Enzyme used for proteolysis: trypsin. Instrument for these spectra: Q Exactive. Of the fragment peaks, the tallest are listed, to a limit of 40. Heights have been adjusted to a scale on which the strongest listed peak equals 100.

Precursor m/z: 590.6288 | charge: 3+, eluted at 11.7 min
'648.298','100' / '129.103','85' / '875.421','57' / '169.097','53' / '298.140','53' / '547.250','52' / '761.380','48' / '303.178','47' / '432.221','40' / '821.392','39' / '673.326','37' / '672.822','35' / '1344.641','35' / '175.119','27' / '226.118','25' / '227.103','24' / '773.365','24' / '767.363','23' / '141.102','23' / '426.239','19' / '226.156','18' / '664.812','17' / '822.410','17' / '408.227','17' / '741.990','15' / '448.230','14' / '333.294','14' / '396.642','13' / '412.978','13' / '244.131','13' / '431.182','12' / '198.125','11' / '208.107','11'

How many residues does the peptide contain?
Peptide length = 15 residues.

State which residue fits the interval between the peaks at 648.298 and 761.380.
The difference is 113.082, which corresponds to leucine or isoleucine (L/I), residue mass 113.084.

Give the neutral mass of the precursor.
(m/z − 1.00728) × 3 = 1768.865 Da.

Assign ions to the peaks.
648.30 -> y(5), 875.42 -> y(7), 169.10 -> int PA, 298.14 -> int PAE, 547.25 -> y(4), 761.38 -> y(6), 303.18 -> y(2), 432.22 -> y(3), 821.39 -> y(14)^2, 673.33 -> y(11)^2 isotope, 672.82 -> y(11)^2, 1344.64 -> y(11), 175.12 -> y(1), 227.10 -> int EP, 767.36 -> b(7), 141.10 -> int PA-CO, 426.24 -> b(4), 226.16 -> b(2), 408.23 -> b(4)-H2O, 448.23 -> b(8)^2, 244.13 -> int DK

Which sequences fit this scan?
KPAEPEDKNLTDEQR, very strong, 99%

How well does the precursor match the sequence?
The calculated m/z comes out at 590.6270, for an error of +3.1 ppm.

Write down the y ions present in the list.
y1, y2, y3, y4, y5, y6, y7, y11 and y14.